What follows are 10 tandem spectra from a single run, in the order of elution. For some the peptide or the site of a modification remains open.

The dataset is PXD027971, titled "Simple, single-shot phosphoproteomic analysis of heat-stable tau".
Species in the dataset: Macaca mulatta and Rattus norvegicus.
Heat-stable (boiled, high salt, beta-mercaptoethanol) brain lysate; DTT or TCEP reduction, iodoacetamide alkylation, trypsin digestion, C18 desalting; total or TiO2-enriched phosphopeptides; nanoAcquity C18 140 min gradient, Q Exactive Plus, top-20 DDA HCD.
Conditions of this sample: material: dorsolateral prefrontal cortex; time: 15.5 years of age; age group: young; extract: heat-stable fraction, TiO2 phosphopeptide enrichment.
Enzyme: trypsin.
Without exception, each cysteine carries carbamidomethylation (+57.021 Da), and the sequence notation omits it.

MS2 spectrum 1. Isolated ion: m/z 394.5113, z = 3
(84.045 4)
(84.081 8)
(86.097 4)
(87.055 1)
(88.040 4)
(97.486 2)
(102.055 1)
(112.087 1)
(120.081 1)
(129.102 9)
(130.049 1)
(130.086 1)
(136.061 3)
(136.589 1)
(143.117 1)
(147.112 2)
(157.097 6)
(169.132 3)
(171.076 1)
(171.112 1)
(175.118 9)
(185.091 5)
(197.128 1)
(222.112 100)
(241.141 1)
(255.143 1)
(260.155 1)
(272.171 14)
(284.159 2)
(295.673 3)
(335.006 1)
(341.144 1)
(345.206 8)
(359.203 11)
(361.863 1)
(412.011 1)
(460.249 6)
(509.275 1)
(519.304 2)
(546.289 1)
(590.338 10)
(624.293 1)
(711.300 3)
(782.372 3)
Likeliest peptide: SPVVS(ph)GDTSPR (almost certain, 98%)
Assignments:
(84.045 4) "none"
(84.081 8) "none"
(86.097 4) "none"
(87.055 1) "none"
(88.040 4) "imm(D)"
(97.486 2) "none"
(102.055 1) "none"
(112.087 1) "imm(R-NH3)"
(120.081 1) "none"
(129.102 9) "none"
(130.049 1) "none"
(130.086 1) "none"
(136.061 3) "none"
(136.589 1) "y2++"
(143.117 1) "none"
(147.112 2) "none"
(157.097 6) "a2"
(169.132 3) "internal PV-CO"
(171.076 1) "none"
(171.112 1) "none"
(175.118 9) "y1"
(185.091 5) "b2"
(197.128 1) "internal PV"
(222.112 100) "y4-NH3++"
(241.141 1) "none"
(255.143 1) "y2-NH3"
(260.155 1) "none"
(272.171 14) "y2"
(284.159 2) "b3"
(295.673 3) "none"
(335.006 1) "none"
(341.144 1) "none"
(345.206 8) "none"
(359.203 11) "y3"
(361.863 1) "none"
(412.011 1) "none"
(460.249 6) "y4"
(509.275 1) "b6-H3PO4"
(519.304 2) "none"
(546.289 1) "none"
(590.338 10) "none"
(624.293 1) "b7-H3PO4"
(711.300 3) "none"
(782.372 3) "none"

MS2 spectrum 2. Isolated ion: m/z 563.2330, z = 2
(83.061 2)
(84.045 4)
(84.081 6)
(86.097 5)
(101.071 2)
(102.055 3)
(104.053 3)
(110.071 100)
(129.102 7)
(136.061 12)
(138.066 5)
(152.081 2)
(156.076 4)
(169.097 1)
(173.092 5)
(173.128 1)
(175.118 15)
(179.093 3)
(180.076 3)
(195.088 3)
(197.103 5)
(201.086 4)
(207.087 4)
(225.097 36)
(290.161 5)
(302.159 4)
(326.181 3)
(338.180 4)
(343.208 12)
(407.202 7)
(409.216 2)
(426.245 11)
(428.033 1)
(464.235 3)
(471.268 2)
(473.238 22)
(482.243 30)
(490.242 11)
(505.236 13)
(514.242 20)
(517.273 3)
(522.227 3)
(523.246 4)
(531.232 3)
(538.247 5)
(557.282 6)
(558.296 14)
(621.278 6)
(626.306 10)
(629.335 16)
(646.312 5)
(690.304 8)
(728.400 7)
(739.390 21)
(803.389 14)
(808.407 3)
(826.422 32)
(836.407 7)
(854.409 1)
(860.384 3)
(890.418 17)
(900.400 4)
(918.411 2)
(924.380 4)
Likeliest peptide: HSIS(ph)MPAM(ox)R (almost certain, 99%)
Assignments:
(83.061 2) "none"
(84.045 4) "none"
(84.081 6) "none"
(86.097 5) "imm(L/I)"
(101.071 2) "none"
(102.055 3) "none"
(104.053 3) "imm(M)"
(110.071 100) "imm(H)"
(129.102 7) "none"
(136.061 12) "none"
(138.066 5) "none"
(152.081 2) "none"
(156.076 4) "none"
(169.097 1) "internal PA"
(173.092 5) "none"
(173.128 1) "none"
(175.118 15) "y1"
(179.093 3) "none"
(180.076 3) "none"
(195.088 3) "none"
(197.103 5) "a2"
(201.086 4) "none"
(207.087 4) "b2-H2O"
(225.097 36) "b2"
(290.161 5) "none"
(302.159 4) "none"
(326.181 3) "none"
(338.180 4) "b3"
(343.208 12) "none"
(407.202 7) "b4-H3PO4"
(409.216 2) "none"
(426.245 11) "y4-CH4SO"
(428.033 1) "none"
(464.235 3) "none"
(471.268 2) "none"
(473.238 22) "none"
(482.243 30) "none"
(490.242 11) "y4"
(505.236 13) "none"
(514.242 20) "parent-H3PO4++"
(517.273 3) "none"
(522.227 3) "none"
(523.246 4) "none"
(531.232 3) "parent-CH4SO++"
(538.247 5) "none"
(557.282 6) "y5-CH4SO"
(558.296 14) "none"
(621.278 6) "y5"
(626.306 10) "none"
(629.335 16) "none"
(646.312 5) "none"
(690.304 8) "y6-H3PO4"
(728.400 7) "none"
(739.390 21) "none"
(803.389 14) "y7-H3PO4"
(808.407 3) "none"
(826.422 32) "none"
(836.407 7) "none"
(854.409 1) "none"
(860.384 3) "none"
(890.418 17) "y8-H3PO4"
(900.400 4) "none"
(918.411 2) "none"
(924.380 4) "none"

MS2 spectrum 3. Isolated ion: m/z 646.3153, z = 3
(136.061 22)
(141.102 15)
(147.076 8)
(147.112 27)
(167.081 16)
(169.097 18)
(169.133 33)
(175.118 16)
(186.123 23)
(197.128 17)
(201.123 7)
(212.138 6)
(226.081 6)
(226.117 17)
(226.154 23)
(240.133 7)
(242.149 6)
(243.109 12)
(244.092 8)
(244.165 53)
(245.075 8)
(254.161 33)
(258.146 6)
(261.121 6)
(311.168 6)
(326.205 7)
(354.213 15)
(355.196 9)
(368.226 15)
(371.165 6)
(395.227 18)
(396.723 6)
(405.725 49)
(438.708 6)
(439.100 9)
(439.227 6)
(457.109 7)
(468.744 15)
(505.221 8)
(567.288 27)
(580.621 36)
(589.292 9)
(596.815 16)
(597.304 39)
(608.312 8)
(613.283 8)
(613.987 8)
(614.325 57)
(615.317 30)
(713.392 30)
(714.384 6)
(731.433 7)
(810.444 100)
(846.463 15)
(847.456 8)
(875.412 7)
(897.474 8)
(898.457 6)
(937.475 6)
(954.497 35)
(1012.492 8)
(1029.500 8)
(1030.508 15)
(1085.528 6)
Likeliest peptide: KGS(ph)LKNGSMGSPVNQQPK (highly likely, 85%) or KGSLKNGS(ph)MGSPVNQQPK (less likely, 15%)
Assignments under the best match:
(136.061 22) "none"
(141.102 15) "none"
(147.076 8) "none"
(147.112 27) "y1"
(167.081 16) "none"
(169.097 18) "b2-NH3"
(169.133 33) "internal PV-CO"
(175.118 16) "none"
(186.123 23) "b2"
(197.128 17) "internal PV"
(201.123 7) "none"
(212.138 6) "none"
(226.081 6) "none"
(226.117 17) "internal QP"
(226.154 23) "y2-H2O"
(240.133 7) "none"
(242.149 6) "none"
(243.109 12) "internal NQ"
(244.092 8) "none"
(244.165 53) "y2"
(245.075 8) "none"
(254.161 33) "none"
(258.146 6) "none"
(261.121 6) "none"
(311.168 6) "internal PVN"
(326.205 7) "none"
(354.213 15) "y3-H2O"
(355.196 9) "y3-NH3"
(368.226 15) "b4-H3PO4"
(371.165 6) "internal NQQ"
(395.227 18) "none"
(396.723 6) "none"
(405.725 49) "y7++"
(438.708 6) "none"
(439.100 9) "none"
(439.227 6) "internal PVNQ"
(457.109 7) "none"
(468.744 15) "y9-H2O++"
(505.221 8) "none"
(567.288 27) "internal PVNQQ"
(580.621 36) "none"
(589.292 9) "none"
(596.815 16) "none"
(597.304 39) "none"
(608.312 8) "none"
(613.283 8) "none"
(613.987 8) "none"
(614.325 57) "y5"
(615.317 30) "none"
(713.392 30) "y6"
(714.384 6) "none"
(731.433 7) "none"
(810.444 100) "y7"
(846.463 15) "none"
(847.456 8) "none"
(875.412 7) "none"
(897.474 8) "y8"
(898.457 6) "none"
(937.475 6) "y9-NH3"
(954.497 35) "y9"
(1012.492 8) "none"
(1029.500 8) "none"
(1030.508 15) "none"
(1085.528 6) "y10"

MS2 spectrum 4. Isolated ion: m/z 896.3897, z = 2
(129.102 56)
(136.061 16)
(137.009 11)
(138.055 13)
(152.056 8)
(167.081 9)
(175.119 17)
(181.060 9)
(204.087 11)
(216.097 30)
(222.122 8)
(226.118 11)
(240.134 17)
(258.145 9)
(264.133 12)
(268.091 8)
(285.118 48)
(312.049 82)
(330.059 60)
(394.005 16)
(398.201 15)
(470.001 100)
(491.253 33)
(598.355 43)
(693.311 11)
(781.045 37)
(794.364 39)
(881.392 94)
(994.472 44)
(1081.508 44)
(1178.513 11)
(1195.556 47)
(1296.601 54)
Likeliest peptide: SQS(ph)LTNSLSTSDTSQR (highly likely, 95%) or S(ph)QSLTNSLSTSDTSQR (less likely, 5%)
Assignments under the best match:
(129.102 56) "none"
(136.061 16) "none"
(137.009 11) "none"
(138.055 13) "none"
(152.056 8) "none"
(167.081 9) "none"
(175.119 17) "y1"
(181.060 9) "none"
(204.087 11) "none"
(216.097 30) "b2"
(222.122 8) "none"
(226.118 11) "none"
(240.134 17) "none"
(258.145 9) "none"
(264.133 12) "none"
(268.091 8) "none"
(285.118 48) "b3-H3PO4"
(312.049 82) "none"
(330.059 60) "none"
(394.005 16) "none"
(398.201 15) "b4-H3PO4"
(470.001 100) "none"
(491.253 33) "y4"
(598.355 43) "none"
(693.311 11) "y6"
(781.045 37) "none"
(794.364 39) "y7"
(881.392 94) "y8"
(994.472 44) "y9"
(1081.508 44) "y10"
(1178.513 11) "y11-NH3"
(1195.556 47) "y11"
(1296.601 54) "y12"

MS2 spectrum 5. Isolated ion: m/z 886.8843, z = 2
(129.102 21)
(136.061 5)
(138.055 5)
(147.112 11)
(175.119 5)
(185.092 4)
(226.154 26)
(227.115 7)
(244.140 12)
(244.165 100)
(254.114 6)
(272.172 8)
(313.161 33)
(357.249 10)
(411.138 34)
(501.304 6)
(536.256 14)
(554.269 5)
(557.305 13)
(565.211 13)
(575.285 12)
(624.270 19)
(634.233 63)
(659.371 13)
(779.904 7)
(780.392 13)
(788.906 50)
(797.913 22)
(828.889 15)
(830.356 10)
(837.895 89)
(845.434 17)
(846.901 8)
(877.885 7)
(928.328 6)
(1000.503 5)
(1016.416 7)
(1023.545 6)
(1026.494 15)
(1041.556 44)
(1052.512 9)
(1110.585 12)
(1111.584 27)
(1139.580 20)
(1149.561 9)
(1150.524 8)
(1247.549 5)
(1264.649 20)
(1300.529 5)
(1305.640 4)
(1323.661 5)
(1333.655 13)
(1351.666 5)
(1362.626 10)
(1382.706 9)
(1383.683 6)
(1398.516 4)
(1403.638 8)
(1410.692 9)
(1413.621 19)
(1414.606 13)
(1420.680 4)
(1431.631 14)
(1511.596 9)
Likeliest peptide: SRS(ph)PGS(ph)PVGEGTGSLPK (highly likely, 90%) or S(ph)RSPGS(ph)PVGEGTGSLPK (less likely, 5%)
Assignments under the best match:
(129.102 21) "y1-H2O"
(136.061 5) "none"
(138.055 5) "none"
(147.112 11) "y1"
(175.119 5) "none"
(185.092 4) "none"
(226.154 26) "y2-H2O"
(227.115 7) "b2-NH3"
(244.140 12) "b2"
(244.165 100) "y2"
(254.114 6) "none"
(272.172 8) "none"
(313.161 33) "b3-H3PO4"
(357.249 10) "y3"
(411.138 34) "b3"
(501.304 6) "y5"
(536.256 14) "none"
(554.269 5) "none"
(557.305 13) "none"
(565.211 13) "b5"
(575.285 12) "none"
(624.270 19) "none"
(634.233 63) "b6-H3PO4"
(659.371 13) "y7"
(779.904 7) "none"
(780.392 13) "none"
(788.906 50) "none"
(797.913 22) "none"
(828.889 15) "none"
(830.356 10) "b8-H3PO4"
(837.895 89) "parent-H3PO4++"
(845.434 17) "y9"
(846.901 8) "none"
(877.885 7) "parent-H2O++"
(928.328 6) "b8"
(1000.503 5) "none"
(1016.416 7) "b10-H3PO4"
(1023.545 6) "y11-H2O"
(1026.494 15) "none"
(1041.556 44) "y11"
(1052.512 9) "none"
(1110.585 12) "y12-H3PO4"
(1111.584 27) "none"
(1139.580 20) "none"
(1149.561 9) "none"
(1150.524 8) "none"
(1247.549 5) "none"
(1264.649 20) "y14-H3PO4"
(1300.529 5) "none"
(1305.640 4) "none"
(1323.661 5) "none"
(1333.655 13) "none"
(1351.666 5) "none"
(1362.626 10) "y14"
(1382.706 9) "none"
(1383.683 6) "none"
(1398.516 4) "b14-H2O"
(1403.638 8) "none"
(1410.692 9) "none"
(1413.621 19) "none"
(1414.606 13) "none"
(1420.680 4) "none"
(1431.631 14) "b15-H3PO4"
(1511.596 9) "b15-H2O"

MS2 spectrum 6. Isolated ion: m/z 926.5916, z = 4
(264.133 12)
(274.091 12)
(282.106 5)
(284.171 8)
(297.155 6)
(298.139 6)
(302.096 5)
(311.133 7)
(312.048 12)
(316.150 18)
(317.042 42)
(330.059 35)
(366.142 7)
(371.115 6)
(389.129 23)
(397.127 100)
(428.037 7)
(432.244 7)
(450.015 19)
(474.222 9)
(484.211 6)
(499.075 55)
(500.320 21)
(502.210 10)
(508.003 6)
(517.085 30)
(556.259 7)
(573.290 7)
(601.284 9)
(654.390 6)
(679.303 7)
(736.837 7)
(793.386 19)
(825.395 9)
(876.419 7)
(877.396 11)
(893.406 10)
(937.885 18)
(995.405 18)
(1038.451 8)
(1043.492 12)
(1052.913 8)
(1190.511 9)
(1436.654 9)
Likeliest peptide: SDADLVGGGEDGDT(ph)DDDDGDDDDDDRDSDGLSIHK (highly likely, 90%)
Assignments:
(264.133 12) "none"
(274.091 12) "none"
(282.106 5) "none"
(284.171 8) "y2"
(297.155 6) "none"
(298.139 6) "none"
(302.096 5) "none"
(311.133 7) "none"
(312.048 12) "none"
(316.150 18) "none"
(317.042 42) "none"
(330.059 35) "none"
(366.142 7) "none"
(371.115 6) "b4-H2O"
(389.129 23) "b4"
(397.127 100) "none"
(428.037 7) "none"
(432.244 7) "none"
(450.015 19) "none"
(474.222 9) "a5"
(484.211 6) "b5-H2O"
(499.075 55) "none"
(500.320 21) "none"
(502.210 10) "b5"
(508.003 6) "none"
(517.085 30) "none"
(556.259 7) "none"
(573.290 7) "a6"
(601.284 9) "b6"
(654.390 6) "y6"
(679.303 7) "none"
(736.837 7) "y13++"
(793.386 19) "none"
(825.395 9) "none"
(876.419 7) "none"
(877.396 11) "none"
(893.406 10) "none"
(937.885 18) "y17++"
(995.405 18) "y18++"
(1038.451 8) "none"
(1043.492 12) "none"
(1052.913 8) "y19++"
(1190.511 9) "none"
(1436.654 9) "none"

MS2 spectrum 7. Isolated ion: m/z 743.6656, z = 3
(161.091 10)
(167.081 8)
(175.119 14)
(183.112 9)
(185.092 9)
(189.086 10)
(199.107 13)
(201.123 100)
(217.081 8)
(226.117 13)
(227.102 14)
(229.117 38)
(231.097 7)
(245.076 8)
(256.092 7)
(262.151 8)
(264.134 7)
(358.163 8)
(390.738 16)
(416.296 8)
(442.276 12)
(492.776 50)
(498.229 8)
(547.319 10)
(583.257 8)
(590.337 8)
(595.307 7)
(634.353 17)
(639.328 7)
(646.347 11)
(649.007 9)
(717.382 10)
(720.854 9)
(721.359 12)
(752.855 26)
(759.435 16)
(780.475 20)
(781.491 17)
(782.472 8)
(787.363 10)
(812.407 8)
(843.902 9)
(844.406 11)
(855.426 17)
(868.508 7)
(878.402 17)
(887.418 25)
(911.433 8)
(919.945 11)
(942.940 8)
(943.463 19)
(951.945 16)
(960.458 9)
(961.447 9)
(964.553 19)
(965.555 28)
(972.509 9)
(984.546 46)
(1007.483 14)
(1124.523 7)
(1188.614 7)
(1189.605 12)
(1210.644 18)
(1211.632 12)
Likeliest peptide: DLESLS(ph)PREDPEM(ox)STALSR (almost certain, 99%)
Assignments:
(161.091 10) "none"
(167.081 8) "none"
(175.119 14) "y1"
(183.112 9) "none"
(185.092 9) "none"
(189.086 10) "none"
(199.107 13) "none"
(201.123 100) "a2"
(217.081 8) "none"
(226.117 13) "none"
(227.102 14) "none"
(229.117 38) "b2"
(231.097 7) "none"
(245.076 8) "none"
(256.092 7) "none"
(262.151 8) "y2"
(264.134 7) "none"
(358.163 8) "b3"
(390.738 16) "none"
(416.296 8) "none"
(442.276 12) "none"
(492.776 50) "none"
(498.229 8) "internal PRED"
(547.319 10) "y5"
(583.257 8) "none"
(590.337 8) "none"
(595.307 7) "none"
(634.353 17) "y6"
(639.328 7) "none"
(646.347 11) "none"
(649.007 9) "none"
(717.382 10) "none"
(720.854 9) "y13-CH4SO++"
(721.359 12) "y13-CH4SO++ M+1"
(752.855 26) "y13++"
(759.435 16) "none"
(780.475 20) "none"
(781.491 17) "none"
(782.472 8) "none"
(787.363 10) "y14-H3PO4++"
(812.407 8) "none"
(843.902 9) "y15-H3PO4++"
(844.406 11) "y15-H3PO4++ M+1"
(855.426 17) "none"
(868.508 7) "none"
(878.402 17) "none"
(887.418 25) "y16-H3PO4++"
(911.433 8) "none"
(919.945 11) "none"
(942.940 8) "none"
(943.463 19) "none"
(951.945 16) "y17-H3PO4++"
(960.458 9) "none"
(961.447 9) "none"
(964.553 19) "none"
(965.555 28) "none"
(972.509 9) "none"
(984.546 46) "none"
(1007.483 14) "y9"
(1124.523 7) "b10-H3PO4"
(1188.614 7) "none"
(1189.605 12) "none"
(1210.644 18) "none"
(1211.632 12) "none"

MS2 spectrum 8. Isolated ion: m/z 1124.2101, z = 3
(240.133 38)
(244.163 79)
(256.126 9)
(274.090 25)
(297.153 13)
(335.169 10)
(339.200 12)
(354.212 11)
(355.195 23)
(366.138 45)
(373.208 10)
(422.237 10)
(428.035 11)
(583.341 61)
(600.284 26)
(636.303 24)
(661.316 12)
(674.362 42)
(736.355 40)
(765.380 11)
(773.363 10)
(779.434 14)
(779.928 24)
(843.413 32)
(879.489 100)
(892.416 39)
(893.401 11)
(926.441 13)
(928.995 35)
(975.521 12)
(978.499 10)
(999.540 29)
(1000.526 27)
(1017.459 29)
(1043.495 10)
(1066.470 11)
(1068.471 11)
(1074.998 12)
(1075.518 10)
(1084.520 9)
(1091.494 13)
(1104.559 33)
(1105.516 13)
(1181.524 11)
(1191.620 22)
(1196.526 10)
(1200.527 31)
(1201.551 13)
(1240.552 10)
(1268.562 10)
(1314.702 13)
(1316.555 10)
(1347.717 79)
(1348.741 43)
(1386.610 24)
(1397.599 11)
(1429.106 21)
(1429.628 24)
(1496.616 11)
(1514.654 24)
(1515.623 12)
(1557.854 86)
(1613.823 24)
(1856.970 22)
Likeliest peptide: TPGPPSAQSS(ph)PIDAQPAMPLPQKDPAQPLEPK (more likely than not, 65%) or TPGPPSAQS(ph)SPIDAQPAMPLPQKDPAQPLEPK (less likely, 20%) or another sequence or form (less likely, 15%)
Assignments under the best match:
(240.133 38) "none"
(244.163 79) "y2"
(256.126 9) "b3"
(274.090 25) "none"
(297.153 13) "internal AQP"
(335.169 10) "b4-H2O"
(339.200 12) "internal LPQ"
(354.212 11) "internal PQK"
(355.195 23) "y3-H2O"
(366.138 45) "none"
(373.208 10) "y3"
(422.237 10) "none"
(428.035 11) "none"
(583.341 61) "y5"
(600.284 26) "none"
(636.303 24) "none"
(661.316 12) "none"
(674.362 42) "y12++"
(736.355 40) "b8"
(765.380 11) "none"
(773.363 10) "none"
(779.434 14) "y14++"
(779.928 24) "y14++ M+1"
(843.413 32) "none"
(879.489 100) "y8"
(892.416 39) "b10-H3PO4"
(893.401 11) "none"
(926.441 13) "none"
(928.995 35) "y17++"
(975.521 12) "none"
(978.499 10) "none"
(999.540 29) "none"
(1000.526 27) "none"
(1017.459 29) "none"
(1043.495 10) "none"
(1066.470 11) "none"
(1068.471 11) "none"
(1074.998 12) "none"
(1075.518 10) "none"
(1084.520 9) "none"
(1091.494 13) "none"
(1104.559 33) "none"
(1105.516 13) "none"
(1181.524 11) "none"
(1191.620 22) "none"
(1196.526 10) "none"
(1200.527 31) "b12"
(1201.551 13) "none"
(1240.552 10) "none"
(1268.562 10) "none"
(1314.702 13) "none"
(1316.555 10) "none"
(1347.717 79) "y12"
(1348.741 43) "none"
(1386.610 24) "b14"
(1397.599 11) "none"
(1429.106 21) "none"
(1429.628 24) "none"
(1496.616 11) "b15-H2O"
(1514.654 24) "b15"
(1515.623 12) "none"
(1557.854 86) "y14"
(1613.823 24) "none"
(1856.970 22) "y17"

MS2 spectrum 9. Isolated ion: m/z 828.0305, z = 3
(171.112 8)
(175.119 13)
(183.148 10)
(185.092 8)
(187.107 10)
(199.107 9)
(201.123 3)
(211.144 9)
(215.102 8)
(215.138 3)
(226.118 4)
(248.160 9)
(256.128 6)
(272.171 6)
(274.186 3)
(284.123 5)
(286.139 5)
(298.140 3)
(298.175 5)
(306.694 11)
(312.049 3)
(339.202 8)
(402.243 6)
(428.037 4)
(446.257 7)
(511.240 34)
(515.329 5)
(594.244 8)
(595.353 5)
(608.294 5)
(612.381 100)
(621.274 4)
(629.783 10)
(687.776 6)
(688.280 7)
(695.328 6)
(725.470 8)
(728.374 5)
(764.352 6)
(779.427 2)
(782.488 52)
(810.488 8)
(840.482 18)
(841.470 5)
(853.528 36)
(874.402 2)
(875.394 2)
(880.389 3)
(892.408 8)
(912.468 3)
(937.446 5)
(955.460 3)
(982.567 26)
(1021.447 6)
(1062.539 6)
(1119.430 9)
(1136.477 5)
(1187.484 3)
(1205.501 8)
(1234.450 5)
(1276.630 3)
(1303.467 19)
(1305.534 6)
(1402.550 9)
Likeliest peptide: (pyro)-QGWRPSS(ph)QEDS(ph)VEAGLPLQVR (highly likely, 90%) or (pyro)-QGWRPS(ph)SQEDS(ph)VEAGLPLQVR (less likely, 10%)
Assignments under the best match:
(171.112 8) "internal GL"
(175.119 13) "y1"
(183.148 10) "internal LP-CO"
(185.092 8) "internal PS"
(187.107 10) "none"
(199.107 9) "none"
(201.123 3) "none"
(211.144 9) "internal LP"
(215.102 8) "none"
(215.138 3) "none"
(226.118 4) "none"
(248.160 9) "none"
(256.128 6) "b4++"
(272.171 6) "none"
(274.186 3) "y2"
(284.123 5) "none"
(286.139 5) "none"
(298.140 3) "none"
(298.175 5) "none"
(306.694 11) "y5++"
(312.049 3) "none"
(339.202 8) "internal PLQ"
(402.243 6) "y3"
(428.037 4) "none"
(446.257 7) "none"
(511.240 34) "b4"
(515.329 5) "y4"
(594.244 8) "none"
(595.353 5) "y5-NH3"
(608.294 5) "b5"
(612.381 100) "y5"
(621.274 4) "none"
(629.783 10) "none"
(687.776 6) "none"
(688.280 7) "none"
(695.328 6) "b6"
(725.470 8) "y6"
(728.374 5) "none"
(764.352 6) "b7-H3PO4"
(779.427 2) "none"
(782.488 52) "y7"
(810.488 8) "none"
(840.482 18) "none"
(841.470 5) "none"
(853.528 36) "y8"
(874.402 2) "none"
(875.394 2) "none"
(880.389 3) "none"
(892.408 8) "b8-H3PO4"
(912.468 3) "none"
(937.446 5) "y17-H3PO4++"
(955.460 3) "none"
(982.567 26) "y9"
(1021.447 6) "b9-H3PO4"
(1062.539 6) "none"
(1119.430 9) "b9"
(1136.477 5) "b10-H3PO4"
(1187.484 3) "none"
(1205.501 8) "none"
(1234.450 5) "b10"
(1276.630 3) "none"
(1303.467 19) "b11-H3PO4"
(1305.534 6) "none"
(1402.550 9) "b12-H3PO4"

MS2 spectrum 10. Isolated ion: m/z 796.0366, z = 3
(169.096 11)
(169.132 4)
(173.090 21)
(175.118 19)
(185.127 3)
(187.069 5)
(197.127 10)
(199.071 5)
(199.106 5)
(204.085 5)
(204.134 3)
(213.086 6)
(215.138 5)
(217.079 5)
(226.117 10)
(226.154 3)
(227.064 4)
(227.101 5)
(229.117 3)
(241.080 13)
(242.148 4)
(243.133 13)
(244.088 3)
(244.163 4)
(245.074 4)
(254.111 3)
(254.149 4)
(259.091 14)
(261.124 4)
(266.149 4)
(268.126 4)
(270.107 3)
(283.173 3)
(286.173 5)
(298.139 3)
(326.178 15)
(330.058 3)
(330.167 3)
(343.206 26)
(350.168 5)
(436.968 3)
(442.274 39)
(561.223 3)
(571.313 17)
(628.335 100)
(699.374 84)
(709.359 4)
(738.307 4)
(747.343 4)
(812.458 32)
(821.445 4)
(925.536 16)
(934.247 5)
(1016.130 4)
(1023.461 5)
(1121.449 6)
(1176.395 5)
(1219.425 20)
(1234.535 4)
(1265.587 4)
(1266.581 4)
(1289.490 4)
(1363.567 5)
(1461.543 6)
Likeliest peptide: TALPTS(ph)GSS(ph)AGELELLAGEVPAR (less likely, 25%) or TALPTSGS(ph)S(ph)AGELELLAGEVPAR (less likely, 20%) or TALPT(ph)SGSS(ph)AGELELLAGEVPAR (less likely, 20%) or TALPTS(ph)GS(ph)SAGELELLAGEVPAR (less likely, 15%) or another sequence or form (less likely, 20%)
Assignments under the best match:
(169.096 11) "internal PA"
(169.132 4) "internal VP-CO"
(173.090 21) "b2"
(175.118 19) "y1"
(185.127 3) "internal AL"
(187.069 5) "internal GE"
(197.127 10) "internal VP"
(199.071 5) "none"
(199.106 5) "internal PT"
(204.085 5) "none"
(204.134 3) "none"
(213.086 6) "none"
(215.138 5) "internal EL-CO"
(217.079 5) "none"
(226.117 10) "none"
(226.154 3) "none"
(227.064 4) "none"
(227.101 5) "none"
(229.117 3) "internal EV"
(241.080 13) "none"
(242.148 4) "internal LAG"
(243.133 13) "internal EL"
(244.088 3) "none"
(244.163 4) "none"
(245.074 4) "none"
(254.111 3) "none"
(254.149 4) "none"
(259.091 14) "none"
(261.124 4) "none"
(266.149 4) "none"
(268.126 4) "none"
(270.107 3) "none"
(283.173 3) "none"
(286.173 5) "b3"
(298.139 3) "none"
(326.178 15) "y3-NH3"
(330.058 3) "none"
(330.167 3) "none"
(343.206 26) "y3"
(350.168 5) "none"
(436.968 3) "none"
(442.274 39) "y4"
(561.223 3) "none"
(571.313 17) "y5"
(628.335 100) "y6"
(699.374 84) "y7"
(709.359 4) "none"
(738.307 4) "none"
(747.343 4) "none"
(812.458 32) "y8"
(821.445 4) "none"
(925.536 16) "y9"
(934.247 5) "none"
(1016.130 4) "none"
(1023.461 5) "none"
(1121.449 6) "b12-H3PO4"
(1176.395 5) "none"
(1219.425 20) "b12"
(1234.535 4) "b13-H3PO4"
(1265.587 4) "none"
(1266.581 4) "none"
(1289.490 4) "none"
(1363.567 5) "b14-H3PO4"
(1461.543 6) "b14"